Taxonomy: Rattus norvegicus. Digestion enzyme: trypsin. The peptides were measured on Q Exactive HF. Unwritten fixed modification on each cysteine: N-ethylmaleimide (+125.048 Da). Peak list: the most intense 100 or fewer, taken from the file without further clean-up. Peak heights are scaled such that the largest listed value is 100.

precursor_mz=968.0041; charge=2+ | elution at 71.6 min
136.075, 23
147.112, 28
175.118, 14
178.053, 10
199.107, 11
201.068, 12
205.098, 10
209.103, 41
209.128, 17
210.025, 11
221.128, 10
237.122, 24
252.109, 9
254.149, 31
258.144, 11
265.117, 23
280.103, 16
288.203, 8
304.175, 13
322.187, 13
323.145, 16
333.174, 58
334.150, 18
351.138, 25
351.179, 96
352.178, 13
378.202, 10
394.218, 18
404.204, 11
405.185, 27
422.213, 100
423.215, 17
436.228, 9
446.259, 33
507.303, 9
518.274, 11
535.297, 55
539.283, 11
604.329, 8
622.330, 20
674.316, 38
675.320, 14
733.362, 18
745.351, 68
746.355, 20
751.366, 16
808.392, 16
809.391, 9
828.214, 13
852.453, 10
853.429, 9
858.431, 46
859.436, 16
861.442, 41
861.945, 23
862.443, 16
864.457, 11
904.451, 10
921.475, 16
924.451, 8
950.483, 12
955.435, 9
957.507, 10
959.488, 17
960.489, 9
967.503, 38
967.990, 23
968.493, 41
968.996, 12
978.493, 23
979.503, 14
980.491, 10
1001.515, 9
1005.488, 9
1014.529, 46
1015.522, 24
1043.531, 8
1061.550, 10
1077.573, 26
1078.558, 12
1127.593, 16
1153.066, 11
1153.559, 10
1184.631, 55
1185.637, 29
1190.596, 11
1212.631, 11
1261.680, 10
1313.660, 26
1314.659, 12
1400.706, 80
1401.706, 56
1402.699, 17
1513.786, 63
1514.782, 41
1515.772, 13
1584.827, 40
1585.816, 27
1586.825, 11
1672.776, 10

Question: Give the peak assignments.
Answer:
* 147.112 = y1
* 333.174 = y3
* 446.259 = y4
* 674.316 = y5
* 745.351 = y6
* 858.431 = y7
* 957.507 = y8
* 1014.529 = y9
* 1127.593 = y10
* 1184.631 = y11
* 1313.660 = y12
* 1400.706 = y13
* 1513.786 = y14
* 1584.827 = y15
* 861.442 = y16^2
* 351.179 = b3
* 422.213 = b4
* 535.297 = b5
* 622.330 = b6
* 751.366 = b7
* 808.392 = b8
* 921.475 = b9
* 978.493 = b10
* 1077.573 = b11
* 539.283 = b11^2
* 1261.680 = b13
* 258.144 = y2-18
* 852.453 = y16-18^2
* 334.150 = b3-17
* 404.204 = b4-18
* 405.185 = b4-17
* 518.274 = b5-17
* 604.329 = b6-18
* 733.362 = b7-18
* 904.451 = b9-17
* 394.218 = a4
* 507.303 = a5
* 959.488 = precursor-17^2
* 209.103 = internal HA
* 252.109 = internal NH
* 322.187 = internal HAL
* 323.145 = internal NHA
* 436.228 = internal NHAL
* 423.215 = b4 M+1
* 675.320 = y5 M+1
* 746.355 = y6 M+1
* 809.391 = b8 M+1
* 859.436 = y7 M+1
* 861.945 = y16^2 M+1
* 862.443 = y16^2 M+2
* 979.503 = b10 M+1
* 1185.637 = y11 M+1
* 1314.659 = y12 M+1
* 1401.706 = y13 M+1
* 1402.699 = y13 M+2
* 1514.782 = y14 M+1

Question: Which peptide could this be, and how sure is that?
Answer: VNHALSEGLGVIACIGEK
Probability correct: 98%

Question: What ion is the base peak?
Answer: m/z 422.213 is b4: the first 4 residues (VNHA), charge 1+.

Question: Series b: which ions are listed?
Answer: b3, b4, b5, b6, b7, b8, b9, b10, b11 and b13.

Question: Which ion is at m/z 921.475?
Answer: It is b9 at m/z 921.475: the first 9 residues (VNHALSEGL), charge 1+.